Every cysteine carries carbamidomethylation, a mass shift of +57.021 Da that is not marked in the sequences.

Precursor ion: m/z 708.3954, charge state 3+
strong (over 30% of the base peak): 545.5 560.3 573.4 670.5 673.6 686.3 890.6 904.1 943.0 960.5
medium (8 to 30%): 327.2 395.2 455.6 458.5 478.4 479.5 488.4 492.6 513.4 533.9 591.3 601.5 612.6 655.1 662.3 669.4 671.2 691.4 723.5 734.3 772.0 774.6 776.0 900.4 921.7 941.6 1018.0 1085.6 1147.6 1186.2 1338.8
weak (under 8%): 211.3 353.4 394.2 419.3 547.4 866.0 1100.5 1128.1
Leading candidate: [Delta:H(2)C(2)]-VISELNGKNIEDVIAQGIGK - 35%
Measured neutral mass: 2122.164 Da
Marked peaks: a2+ at 211.3, y6+ at 573.4, b11++ at 612.6, y7-NH3+ at 669.4, y7+ at 686.3, b14++ at 776.0, y17-H2O++ at 890.6, y9+ at 900.4, b17++ at 904.1, y18++ at 943.0, b18++ at 960.5, b12+ at 1338.8

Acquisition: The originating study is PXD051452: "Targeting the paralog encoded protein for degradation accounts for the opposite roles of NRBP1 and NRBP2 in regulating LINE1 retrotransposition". The sample was taken from Homo sapiens. Recorded for this sample: strain: MCF-7; material: cells; extract: immunoprecipitate, in-gel trypsin digest. Protease for the digest: trypsin. MS2 resolution: low (0.5 m/z tolerance).